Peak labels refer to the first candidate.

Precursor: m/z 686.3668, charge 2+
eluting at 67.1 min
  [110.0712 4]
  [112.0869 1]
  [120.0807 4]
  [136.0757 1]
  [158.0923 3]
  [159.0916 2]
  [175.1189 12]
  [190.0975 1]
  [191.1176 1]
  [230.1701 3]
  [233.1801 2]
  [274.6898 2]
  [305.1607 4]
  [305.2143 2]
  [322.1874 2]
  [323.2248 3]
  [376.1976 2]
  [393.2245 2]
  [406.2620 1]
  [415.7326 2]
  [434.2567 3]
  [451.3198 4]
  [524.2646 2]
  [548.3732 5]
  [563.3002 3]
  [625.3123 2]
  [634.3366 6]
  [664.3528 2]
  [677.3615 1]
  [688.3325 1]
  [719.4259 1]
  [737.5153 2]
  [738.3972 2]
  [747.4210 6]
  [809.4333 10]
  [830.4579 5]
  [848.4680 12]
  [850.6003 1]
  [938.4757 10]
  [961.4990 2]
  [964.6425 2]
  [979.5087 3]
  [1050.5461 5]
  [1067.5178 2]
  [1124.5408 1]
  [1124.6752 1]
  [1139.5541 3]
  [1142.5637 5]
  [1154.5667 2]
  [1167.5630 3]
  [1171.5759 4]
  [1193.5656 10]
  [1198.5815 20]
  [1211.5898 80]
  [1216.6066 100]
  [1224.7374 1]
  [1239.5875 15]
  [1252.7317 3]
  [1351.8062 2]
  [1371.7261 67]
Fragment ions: precursor at 1371.7261; y(1) at 175.1189; b(5) at 848.4680; y(7) at 809.4333; y(8) at 938.4757; b(3) at 634.3366; b(4) at 747.4210; b(5)-H2O at 830.4579; b(7) at 1050.5461; immonium F at 120.0807; y(2)-NH3 at 305.1607; b(6) at 979.5087; b(2) at 563.3002; b(1) at 434.2567; y(1)-NH3 at 158.0923; y(6) at 738.3972; cleaved tag at 305.2143; b(6)-H2O at 961.4990; y(5) at 625.3123; y(3) at 393.2245; y(3)-NH3 at 376.1976; y(4) at 524.2646; y(2) at 322.1874; precursor-H2O 2+ at 677.3615; a(1) at 406.2620; immonium R-NH3 at 112.0869; a(4) at 719.4259
Top candidate: (+304.21)-EEALTMAFR
Conf.: confident, 99%
Runners-up: -
PTMs: a TMTpro tag on the N-terminus | Elemental formula: C54[13C]7H99N13[15N]2O18S | Precursor mass error: +0.1 ppm | Matched intensity: 37% | Cleavages seen: 8 of 8

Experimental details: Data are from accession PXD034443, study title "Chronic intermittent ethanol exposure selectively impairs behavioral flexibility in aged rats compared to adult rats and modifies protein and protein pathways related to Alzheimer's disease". The biological material was derived from Rattus norvegicus. Sample conditions: material: hippocampus; time: young adult (8 weeks old at start); tmt mix: ethanol gavage and water gavage rats; fraction: 24. Proteins were subjected to digestion with trypsin. Mass spectrometer: Q Exactive HF.